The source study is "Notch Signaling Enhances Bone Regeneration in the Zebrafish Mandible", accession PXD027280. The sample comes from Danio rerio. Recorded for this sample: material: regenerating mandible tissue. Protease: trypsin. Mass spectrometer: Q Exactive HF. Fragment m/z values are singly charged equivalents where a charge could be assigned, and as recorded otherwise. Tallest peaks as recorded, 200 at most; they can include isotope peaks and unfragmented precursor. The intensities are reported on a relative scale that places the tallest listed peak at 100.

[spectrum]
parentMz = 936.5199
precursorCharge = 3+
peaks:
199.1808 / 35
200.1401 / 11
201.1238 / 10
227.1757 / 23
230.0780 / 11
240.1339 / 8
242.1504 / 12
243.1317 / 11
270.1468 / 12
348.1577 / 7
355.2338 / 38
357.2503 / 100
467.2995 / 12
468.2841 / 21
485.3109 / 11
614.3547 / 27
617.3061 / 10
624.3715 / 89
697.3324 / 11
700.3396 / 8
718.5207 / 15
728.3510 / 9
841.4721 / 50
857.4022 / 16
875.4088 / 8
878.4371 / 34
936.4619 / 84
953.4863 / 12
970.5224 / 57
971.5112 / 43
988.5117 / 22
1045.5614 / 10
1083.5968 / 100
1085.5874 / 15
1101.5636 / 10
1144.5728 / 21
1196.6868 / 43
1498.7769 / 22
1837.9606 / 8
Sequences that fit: {"LLQPATPYSPTLSELIIENIEQPLK": 0.99}
Formula: C129H211N29O40; Theoretical neutral mass: 2806.5368 Da; Bonds covered: 12 of 24; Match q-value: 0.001; Species: Danio rerio; Measured neutral mass: 2806.538 Da
Peak annotations: 199.1808 a2; 201.1238 internal LS; 227.1757 b2; 242.1504 internal LQ; 243.1317 internal EL; 270.1468 internal PAT; 348.1577 internal PYS; 355.2338 b3; 357.2503 y3; 467.2995 y4-H2O; 468.2841 y4-NH3; 485.3109 y4; 614.3547 y5; 624.3715 b6; 841.4721 y7; 953.4863 y8-NH3; 970.5224 y8; 971.5112 b9; 1083.5968 y9; 1196.6868 y10; 1498.7769 b14